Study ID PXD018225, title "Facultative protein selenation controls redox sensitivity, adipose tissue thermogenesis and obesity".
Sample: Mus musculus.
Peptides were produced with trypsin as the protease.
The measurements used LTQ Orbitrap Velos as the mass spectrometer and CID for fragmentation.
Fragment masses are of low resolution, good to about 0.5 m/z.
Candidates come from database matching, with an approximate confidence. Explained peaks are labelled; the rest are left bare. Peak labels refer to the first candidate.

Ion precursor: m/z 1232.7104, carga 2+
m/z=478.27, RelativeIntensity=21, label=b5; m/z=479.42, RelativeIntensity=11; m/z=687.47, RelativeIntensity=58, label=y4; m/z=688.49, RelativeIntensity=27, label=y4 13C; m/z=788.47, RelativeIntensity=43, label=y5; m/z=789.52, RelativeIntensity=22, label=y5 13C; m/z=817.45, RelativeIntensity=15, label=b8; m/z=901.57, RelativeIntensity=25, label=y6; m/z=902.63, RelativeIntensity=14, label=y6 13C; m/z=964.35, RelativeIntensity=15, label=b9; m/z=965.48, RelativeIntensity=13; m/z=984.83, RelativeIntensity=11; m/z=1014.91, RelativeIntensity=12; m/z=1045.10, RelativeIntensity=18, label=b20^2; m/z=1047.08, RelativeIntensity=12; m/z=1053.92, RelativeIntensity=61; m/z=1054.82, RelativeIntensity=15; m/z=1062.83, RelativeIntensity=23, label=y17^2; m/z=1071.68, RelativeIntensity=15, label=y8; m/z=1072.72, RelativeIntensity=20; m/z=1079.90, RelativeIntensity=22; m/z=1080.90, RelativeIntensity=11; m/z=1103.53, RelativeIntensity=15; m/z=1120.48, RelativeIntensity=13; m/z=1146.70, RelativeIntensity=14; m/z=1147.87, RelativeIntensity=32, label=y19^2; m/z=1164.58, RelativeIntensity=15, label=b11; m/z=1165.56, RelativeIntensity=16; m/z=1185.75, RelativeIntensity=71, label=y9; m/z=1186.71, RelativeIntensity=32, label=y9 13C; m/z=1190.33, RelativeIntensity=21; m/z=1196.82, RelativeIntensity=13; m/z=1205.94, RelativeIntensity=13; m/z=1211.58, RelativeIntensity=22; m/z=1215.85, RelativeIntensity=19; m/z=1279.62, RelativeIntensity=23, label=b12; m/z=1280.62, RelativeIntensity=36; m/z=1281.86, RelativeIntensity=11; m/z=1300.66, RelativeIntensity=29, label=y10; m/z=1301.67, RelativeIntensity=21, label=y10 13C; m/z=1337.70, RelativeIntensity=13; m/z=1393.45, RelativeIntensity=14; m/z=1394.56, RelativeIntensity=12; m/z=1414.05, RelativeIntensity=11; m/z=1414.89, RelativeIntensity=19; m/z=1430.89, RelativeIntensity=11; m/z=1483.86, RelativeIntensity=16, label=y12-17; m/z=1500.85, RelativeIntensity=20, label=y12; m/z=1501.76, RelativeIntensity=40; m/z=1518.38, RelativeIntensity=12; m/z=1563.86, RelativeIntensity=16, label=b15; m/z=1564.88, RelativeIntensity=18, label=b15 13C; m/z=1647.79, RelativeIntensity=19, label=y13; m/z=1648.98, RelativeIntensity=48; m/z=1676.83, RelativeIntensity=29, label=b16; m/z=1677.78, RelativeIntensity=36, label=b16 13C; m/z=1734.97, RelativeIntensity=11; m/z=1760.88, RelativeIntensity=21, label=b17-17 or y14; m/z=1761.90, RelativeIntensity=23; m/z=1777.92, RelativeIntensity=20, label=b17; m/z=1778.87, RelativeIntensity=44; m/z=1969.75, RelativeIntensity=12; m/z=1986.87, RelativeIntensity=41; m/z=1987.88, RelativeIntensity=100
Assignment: GIAVHPELFSIDNGLLTPTLK[+229.1629]
Probability correct: 99%
Mods: a TMT 6/10/11-plex tag on K21; Molecular formula: C111[13C]4H187N26[15N]O32; Error: +5.0 ppm; Bond coverage: 12 of 20; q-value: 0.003; Taxon: Mus musculus; Precursor neutral mass: 2463.406 Da; Residues whose order the peaks leave open: G1-I2, A3-V4, P6-L8, S10-I11, G14-L15, P18-L20